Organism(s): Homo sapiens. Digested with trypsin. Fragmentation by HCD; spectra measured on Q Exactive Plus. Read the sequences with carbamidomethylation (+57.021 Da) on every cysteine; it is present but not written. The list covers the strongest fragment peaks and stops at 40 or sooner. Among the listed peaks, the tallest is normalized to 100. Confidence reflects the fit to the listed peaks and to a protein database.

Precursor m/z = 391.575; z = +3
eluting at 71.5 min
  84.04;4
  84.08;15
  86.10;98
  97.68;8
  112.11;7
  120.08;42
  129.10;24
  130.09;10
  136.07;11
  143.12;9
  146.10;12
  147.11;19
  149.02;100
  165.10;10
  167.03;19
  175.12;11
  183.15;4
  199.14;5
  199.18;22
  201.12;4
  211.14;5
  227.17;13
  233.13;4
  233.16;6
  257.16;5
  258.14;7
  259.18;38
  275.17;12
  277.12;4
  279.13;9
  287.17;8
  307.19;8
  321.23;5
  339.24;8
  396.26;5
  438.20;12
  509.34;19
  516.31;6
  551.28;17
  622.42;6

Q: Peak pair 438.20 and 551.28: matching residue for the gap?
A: That is a gap of 113.08, so it matches leucine or isoleucine (L/I) (residue mass 113.08).

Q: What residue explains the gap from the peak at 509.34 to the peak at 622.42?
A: The peaks are 113.08 apart, matching leucine or isoleucine (L/I) with residue mass 113.08.

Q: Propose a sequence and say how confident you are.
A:
1. KPIIGILM[+31.9898]QK, probability 90%

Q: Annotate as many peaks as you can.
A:
- imm. Q-NH3, 84.04
- imm. K-NH3, 84.08
- imm. L/I, 86.10
- y1-H2O+, 129.10
- y1-NH3+, 130.09
- y1+, 147.11
- y2-H2O+, 257.16
- y2-NH3+, 258.14
- y2+, 275.17
- b3-H2O+, 321.23
- b3+, 339.24
- y3+, 438.20
- b5+, 509.34
- y4+, 551.28
- b6+, 622.42

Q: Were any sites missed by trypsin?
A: No site was missed.

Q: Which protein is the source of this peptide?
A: Gamma-glutamyl hydrolase (GGH, Q92820), residues 33 to 42.